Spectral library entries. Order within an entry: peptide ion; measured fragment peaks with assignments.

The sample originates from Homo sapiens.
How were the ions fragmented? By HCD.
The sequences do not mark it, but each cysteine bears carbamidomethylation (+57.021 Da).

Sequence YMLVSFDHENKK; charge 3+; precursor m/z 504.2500
<peaks>
110.072|31 <imm H>
119.050|33
120.082|51 <imm F>
129.103|137 <y1-18>
130.087|40 <y1-17>
136.076|723 <imm Y>
136.086|33
147.045|25
147.113|115 <y1>
185.165|218 <int(LV-28)>
207.115|37
213.161|119 <int(LV)>
217.138|96 <int(ML-28)>
219.114|659
245.132|43 <int(ML)>
267.117|834 <a2>
278.085|27
295.112|300 <b2>
389.250|34 <y3>
396.716|27
396.764|52
408.200|35 <b3>
493.742|33 <y8-18^2>
494.743|35
498.579|28 <precursor-17^3>
543.276|39 <y9-18^2>
552.280|386 <y9^2>
599.820|78 <y10-18^2>
600.314|90 <y10-17^2>
608.821|999 <y10^2>
650.394|110
655.354|128 <y5>
673.770|29
674.340|395 <y11^2>
675.354|86
770.389|37 <y6>
771.380|30
917.455|31 <y7>
1004.485|225 <y8>
1416.656|29
</peaks>
Estimated confidence: high

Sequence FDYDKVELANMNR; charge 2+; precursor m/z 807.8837
<peaks>
120.081|265 <imm F>
129.103|308
136.076|276 <imm Y>
169.134|71
175.119|316 <y1>
226.119|88
235.107|74 <a2>
244.129|77 <int(DK)>
263.103|312 <b2>
279.099|86 <int(DY)>
326.171|185
491.251|180
492.255|305
534.248|204 <y4>
537.794|167 <y9^2>
541.194|107 <b4>
558.338|96
605.280|406 <y5>
667.798|100
669.286|80 <b5>
676.835|392 <y11^2>
687.373|90
694.355|78
712.375|286
718.368|475 <y6>
734.353|94 <y12^2>
768.358|219 <b6>
772.335|85
777.456|250
795.361|78
799.380|111
830.386|77 <y7-17>
847.409|935 <y7>
898.550|91
946.477|999 <y8>
993.479|77
1074.574|263 <y9>
1129.627|432
1189.596|219 <y10>
1352.660|105 <y11>
</peaks>
Estimated confidence: high